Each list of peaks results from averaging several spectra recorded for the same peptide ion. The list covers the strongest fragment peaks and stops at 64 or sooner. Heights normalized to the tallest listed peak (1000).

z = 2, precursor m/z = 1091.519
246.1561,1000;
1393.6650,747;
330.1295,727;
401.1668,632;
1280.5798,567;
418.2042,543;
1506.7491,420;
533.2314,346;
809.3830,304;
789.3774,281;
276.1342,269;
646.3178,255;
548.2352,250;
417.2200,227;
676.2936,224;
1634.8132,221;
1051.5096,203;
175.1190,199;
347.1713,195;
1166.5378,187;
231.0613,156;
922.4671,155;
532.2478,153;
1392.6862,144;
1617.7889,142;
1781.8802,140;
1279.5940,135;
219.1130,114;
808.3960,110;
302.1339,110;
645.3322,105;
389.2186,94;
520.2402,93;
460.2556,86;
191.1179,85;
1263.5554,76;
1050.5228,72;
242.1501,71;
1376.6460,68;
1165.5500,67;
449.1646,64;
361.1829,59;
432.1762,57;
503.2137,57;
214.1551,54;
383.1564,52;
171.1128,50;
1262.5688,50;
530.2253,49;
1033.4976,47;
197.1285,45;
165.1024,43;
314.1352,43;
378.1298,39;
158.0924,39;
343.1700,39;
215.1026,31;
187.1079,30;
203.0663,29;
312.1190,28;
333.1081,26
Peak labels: 158.0924: y1-NH3, 171.1128: int(VA), 175.1190: y1, 187.1079: int(DV-CO), 191.1179: int(AF-CO), 203.0663: a2, 214.1551: int(QI-CO), 215.1026: int(DV), 219.1130: int(AF), 231.0613: b2, 242.1501: int(QI), 246.1561: y2, 276.1342: int(FQ), 302.1339: a3, 312.1190: b3-H2O, 330.1295: b3, 343.1700: y3-H2O, 347.1713: int(AFQ), 361.1829: y3, 383.1564: b4-H2O, 389.2186: int(FQI), 401.1668: b4, 418.2042: y4, 460.2556: int(AFQI), 520.2402: a5, 530.2253: b5-H2O, 533.2314: y5, 548.2352: b5, 646.3178: y6, 676.2936: b6, 789.3774: b7, 809.3830: y7, 922.4671: y8, 1033.4976: y9-H2O, 1051.5096: y9, 1166.5378: y10, 1262.5688: y11-H2O, 1263.5554: y11-NH3, 1280.5798: y11, 1376.6460: y12-NH3, 1393.6650: y12, 1506.7491: y13, 1617.7889: y14-NH3, 1634.8132: y14, 1781.8802: y15
Rank 1: DDVAFQIINDELYLDGN[Deamidated]AR - 99%
PTMs: deamidation on N17; Elemental formula: C95H144N24O35; Share of listed intensity explained: 87%; Cleavages seen: 17 of 18

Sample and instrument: Organism of origin: Escherichia coli. Peptide fragmentation: HCD.